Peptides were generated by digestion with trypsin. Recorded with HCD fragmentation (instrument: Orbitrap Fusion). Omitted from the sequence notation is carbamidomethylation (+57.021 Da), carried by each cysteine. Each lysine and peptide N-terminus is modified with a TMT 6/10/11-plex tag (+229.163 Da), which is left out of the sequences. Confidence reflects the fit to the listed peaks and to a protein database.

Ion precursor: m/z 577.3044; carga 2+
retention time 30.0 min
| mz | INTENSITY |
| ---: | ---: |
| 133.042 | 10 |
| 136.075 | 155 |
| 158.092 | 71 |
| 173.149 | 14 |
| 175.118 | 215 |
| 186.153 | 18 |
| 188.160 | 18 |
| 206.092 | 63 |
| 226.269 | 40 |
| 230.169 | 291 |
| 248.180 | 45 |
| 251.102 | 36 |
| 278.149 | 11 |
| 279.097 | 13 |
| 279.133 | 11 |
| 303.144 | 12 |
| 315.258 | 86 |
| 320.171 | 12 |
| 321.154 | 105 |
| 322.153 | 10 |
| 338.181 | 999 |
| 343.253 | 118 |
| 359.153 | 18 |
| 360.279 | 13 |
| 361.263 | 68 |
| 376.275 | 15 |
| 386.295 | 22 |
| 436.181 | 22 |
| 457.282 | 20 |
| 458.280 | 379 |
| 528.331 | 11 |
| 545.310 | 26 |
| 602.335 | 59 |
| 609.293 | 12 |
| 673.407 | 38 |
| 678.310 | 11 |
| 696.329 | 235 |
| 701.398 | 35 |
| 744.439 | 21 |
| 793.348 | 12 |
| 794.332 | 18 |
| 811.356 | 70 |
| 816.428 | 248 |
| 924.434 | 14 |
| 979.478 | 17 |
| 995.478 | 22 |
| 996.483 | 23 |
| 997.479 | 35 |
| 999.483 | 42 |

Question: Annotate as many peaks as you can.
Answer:
mz,ion
175.12,y1+ +R
338.18,y2+ +Y
609.29,y5+ +GVD
696.33,y6+ +S
811.36,y7+ +N[Deamidated]
343.25,b1+ +L
458.28,b2+ +N[Deamidated]
545.31,b3+ +S
602.34,b4+ +G
701.40,b5+ +V
816.43,b6+ +D
158.09,y1-NH3+
320.17,y2-H2O+
321.15,y2-NH3+
436.18,y3-NH3+
793.35,y7-H2O+
794.33,y7-NH3+
315.26,a1+
673.41,a5+
251.10,int(DY-CO)
279.10,int(DY)
359.15,int(N[Deamidated]SGV)
136.08,imm(Y)
230.17,cleaved tag

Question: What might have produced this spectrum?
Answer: LN[Deamidated]SGVDYR [high, 99%]

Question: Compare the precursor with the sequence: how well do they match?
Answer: Referenced to the computed m/z of 577.3062, the error is -3.1 ppm.

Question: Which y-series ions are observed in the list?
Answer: y1, y2, y5, y6 and y7.

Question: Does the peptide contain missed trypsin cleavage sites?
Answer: No site was missed.